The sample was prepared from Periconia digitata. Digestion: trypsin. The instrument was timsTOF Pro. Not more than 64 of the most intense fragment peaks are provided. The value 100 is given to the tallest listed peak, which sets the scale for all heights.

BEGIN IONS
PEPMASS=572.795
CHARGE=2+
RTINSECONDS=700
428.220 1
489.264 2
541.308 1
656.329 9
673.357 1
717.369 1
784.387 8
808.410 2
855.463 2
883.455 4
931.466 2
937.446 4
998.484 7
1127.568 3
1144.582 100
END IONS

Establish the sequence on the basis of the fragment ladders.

Precursor record: m/z 572.795 | charge 2+ | neutral mass 1143.575 Da.

Stepping through the y ions from the C-terminus, beginning from water plus a proton (19.018):
y(n) 489.264: +470.246 = a stretch of undetermined residues
y(n) 717.369: +228.105 = maybe D + L/I, or E + V, or M + P, or N + N; order not shown
y(n) 931.466: +214.097 = maybe D + V; order not shown
Whole peptide (MH+) minus the last y ion: 213.12 = maybe G + R, or N + V; order not shown

We read the b series from the N-terminus, starting from a proton (1.007):
b(n) 428.220: +427.213 = a stretch of undetermined residues
b(n) 541.308: +113.088 = L/I
b(n) 656.329: +115.021 = D
b(n) 784.387: +128.058 = Q
b(n) 883.455: +99.068 = V
b(n) 998.484: +115.029 = D
Subtracting water and the last b ion from MH+: 128.09 = K

Reading, N- to C-terminus: <213.12><214.097>LDQVDK (unresolved stretches are given as masses). Mass does not tell L from I, so L stands for either.

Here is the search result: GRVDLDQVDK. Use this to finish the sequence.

GR accounts for the 213.12 gap (calc. 213.123).
VD accounts for the 214.097 gap (calc. 214.095).
Calculated mass 1143.588 Da; observed 1143.575 Da.

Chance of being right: 99%
Annotated peaks:
  489.264 y4+
  717.369 y6+
  931.466 y8+
  428.220 b4+
  541.308 b5+
  656.329 b6+
  784.387 b7+
  883.455 b8+
  998.484 b9+
  855.463 a8+
  1144.582 p+